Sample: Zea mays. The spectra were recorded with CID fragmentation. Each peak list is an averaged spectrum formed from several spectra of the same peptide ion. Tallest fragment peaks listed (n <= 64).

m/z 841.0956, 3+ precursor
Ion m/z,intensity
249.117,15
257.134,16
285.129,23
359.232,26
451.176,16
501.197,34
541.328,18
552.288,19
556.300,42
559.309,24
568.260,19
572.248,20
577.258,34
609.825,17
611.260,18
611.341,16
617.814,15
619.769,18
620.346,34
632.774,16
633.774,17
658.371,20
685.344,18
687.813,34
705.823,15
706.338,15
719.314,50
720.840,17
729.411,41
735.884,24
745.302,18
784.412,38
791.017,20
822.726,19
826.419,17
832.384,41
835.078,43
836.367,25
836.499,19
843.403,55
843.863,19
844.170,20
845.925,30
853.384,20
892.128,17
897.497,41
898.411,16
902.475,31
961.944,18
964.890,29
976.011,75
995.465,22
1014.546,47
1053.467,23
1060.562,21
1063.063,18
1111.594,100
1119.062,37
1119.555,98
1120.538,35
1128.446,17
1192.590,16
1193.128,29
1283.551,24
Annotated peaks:
359.232  y3
559.309  y5
658.371  y6
729.411  y7
1014.546  y10
1111.594  y11
556.300  y11(2+)
620.346  y12(2+)
1119.062  y21(2+)
1192.590  y22(2+)
285.129  b2
501.197  b4
572.248  b5
719.314  b6
832.384  b7
995.465  b8
577.258  b10(2+)
705.823  b12(2+)
826.419  y8-H2O
611.341  y12-H2O(2+)
568.260  b10-H2O(2+)
632.774  b11-H2O(2+)
257.134  a2
835.078  parent-H2O(3+)
451.176  internal YGTE
ID: HFDTAFLYGTEKPLGDAVAEALR (firm, 99%)
Calculated mass: 2520.2649 Da
Share of listed intensity explained: 43%